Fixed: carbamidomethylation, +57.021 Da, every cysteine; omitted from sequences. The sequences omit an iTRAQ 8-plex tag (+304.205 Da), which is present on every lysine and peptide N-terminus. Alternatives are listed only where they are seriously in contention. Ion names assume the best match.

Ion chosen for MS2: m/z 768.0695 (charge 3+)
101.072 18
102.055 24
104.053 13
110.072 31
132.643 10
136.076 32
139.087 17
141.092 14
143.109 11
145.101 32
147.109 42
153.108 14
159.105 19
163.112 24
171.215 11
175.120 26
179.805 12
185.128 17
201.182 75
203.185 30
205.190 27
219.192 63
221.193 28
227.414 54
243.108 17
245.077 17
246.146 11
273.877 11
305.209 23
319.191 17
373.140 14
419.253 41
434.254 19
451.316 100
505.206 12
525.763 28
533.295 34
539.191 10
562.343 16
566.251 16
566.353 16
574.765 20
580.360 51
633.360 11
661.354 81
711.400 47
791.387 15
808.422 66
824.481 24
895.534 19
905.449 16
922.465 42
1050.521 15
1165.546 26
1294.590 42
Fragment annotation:
immonium Q 101.07
immonium E 102.06
immonium M 104.05
int LA 185.13
int NQ 243.11
int DE 245.08
whole tag 305.21
b1 419.25
y1 451.32
int FNQD 505.21
b2 533.30
y2-H2O 562.34
y2 580.36
a3 633.36
b3 661.35
y3 711.40
b4-NH3 791.39
b4 808.42
y4 824.48
b5 922.47
b6 1050.52
b7 1165.55
b8 1294.59
Proposed sequence: NNQFNQDELALMEK, probability 0.99
Modified residues: only the fixed ones
Chemical formula: C85[13C]14H160N26[15N]2O32S
Precursor neutral mass: 2301.187 Da
Order not shown by the fragments: L9-A10

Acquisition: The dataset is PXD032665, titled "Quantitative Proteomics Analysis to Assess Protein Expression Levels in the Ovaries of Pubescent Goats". The sample was prepared from Capra hircus. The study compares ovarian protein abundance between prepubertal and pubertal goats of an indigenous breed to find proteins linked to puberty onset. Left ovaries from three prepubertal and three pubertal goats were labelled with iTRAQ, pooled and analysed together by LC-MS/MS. Recorded for this sample: strain: Anhui white goat; material: ovary; itraq mix: prepubertal and pubertal ovaries. Proteins were subjected to digestion with trypsin. MS used: Q Exactive HF.